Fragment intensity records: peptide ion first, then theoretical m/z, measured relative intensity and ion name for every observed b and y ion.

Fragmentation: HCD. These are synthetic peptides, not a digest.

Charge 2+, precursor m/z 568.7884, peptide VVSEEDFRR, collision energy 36
175.119;100%[y1] 469.720;85%[y7^2+] 519.254;79%[y8^2+] 199.144;68%[b2] 478.288;55%[y3]
938.433;50%[y7] 361.683;29%[y5^2+] 297.161;23%[y4^2+] 962.458;19%[b8] 593.315;17%[y4]
286.176;15%[b3] 426.204;12%[y6^2+] 659.288;9%[b6] 722.358;9%[y5] 851.401;8%[y6]
1037.501;6%[y8] 331.220;4%[y2] 415.219;3%[b4] 544.261;3%[b5]

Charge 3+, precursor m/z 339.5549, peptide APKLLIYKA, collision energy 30
218.150;100%[y2] 381.213;82%[y3] 410.276;56%[b4] 523.360;41%[b5] 494.297;26%[y4]
297.192;19%[b3] 720.465;14%[y6] 473.310;13%[y8^2+] 169.097;12%[b2] 607.381;10%[y5]
848.560;9%[y7] 424.784;5%[y7^2+]

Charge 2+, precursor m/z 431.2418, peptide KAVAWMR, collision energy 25
733.381;100%[y6] 662.344;74%[y5] 563.276;39%[y4] 492.239;13%[y3] 200.139;8%[b2]
175.119;6%[y1] 299.208;5%[b3] 306.159;4%[y2] 370.245;3%[b4]